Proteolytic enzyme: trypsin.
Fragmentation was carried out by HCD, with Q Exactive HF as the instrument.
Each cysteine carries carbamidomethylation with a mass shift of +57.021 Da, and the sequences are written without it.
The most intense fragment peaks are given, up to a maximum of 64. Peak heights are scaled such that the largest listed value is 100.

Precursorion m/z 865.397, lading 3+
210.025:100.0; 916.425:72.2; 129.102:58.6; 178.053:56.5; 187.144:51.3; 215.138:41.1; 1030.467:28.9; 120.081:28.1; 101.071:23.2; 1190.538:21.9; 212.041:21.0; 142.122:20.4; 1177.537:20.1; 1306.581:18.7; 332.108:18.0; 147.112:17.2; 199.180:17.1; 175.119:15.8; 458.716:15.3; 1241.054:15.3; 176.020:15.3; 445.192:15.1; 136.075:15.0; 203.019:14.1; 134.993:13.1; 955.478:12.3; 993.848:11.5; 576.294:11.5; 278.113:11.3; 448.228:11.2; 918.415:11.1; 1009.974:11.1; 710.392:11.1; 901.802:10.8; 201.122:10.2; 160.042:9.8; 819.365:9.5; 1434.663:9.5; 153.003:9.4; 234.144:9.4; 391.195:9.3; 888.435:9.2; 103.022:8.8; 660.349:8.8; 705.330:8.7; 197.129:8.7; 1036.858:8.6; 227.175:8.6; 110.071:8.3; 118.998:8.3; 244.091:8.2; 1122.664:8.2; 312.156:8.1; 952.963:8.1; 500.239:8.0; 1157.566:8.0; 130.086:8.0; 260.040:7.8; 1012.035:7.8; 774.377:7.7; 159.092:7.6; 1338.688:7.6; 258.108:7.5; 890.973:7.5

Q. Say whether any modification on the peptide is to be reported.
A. The answer is no.

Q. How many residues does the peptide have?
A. It has 21 residues.

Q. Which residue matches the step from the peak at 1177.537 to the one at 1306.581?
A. A residue mass of 129.043, that of glutamate (E), matches the observed gap of 129.044.

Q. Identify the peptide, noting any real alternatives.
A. ITDDMDQVELKEFNPNEQSWR
ID confidence: confident
Also possible: none

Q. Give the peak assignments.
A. y1 = 175.119; y3 = 448.228; y4 = 576.294; y5 = 705.330; y6 = 819.365; y7 = 916.425; y7^2+ = 458.716; y8 = 1030.467; y9 = 1177.537; y10 = 1306.581; y11 = 1434.663; y12^2+ = 774.377; y14^2+ = 888.435; y19^2+ = 1190.538; y20^2+ = 1241.054; b2 = 215.138; b4 = 445.192; b2-H2O = 197.129; b3-H2O = 312.156; a2 = 187.144; int. DQ = 244.091; int. EQ = 258.108; int. TDD = 332.108; Q immonium = 101.071; F immonium = 120.081; W immonium = 159.092

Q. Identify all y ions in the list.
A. y1, y3, y4, y5, y6, y7, y8, y9, y10, y11, y12, y14, y19 and y20.

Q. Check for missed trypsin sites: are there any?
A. missed=1; after K11.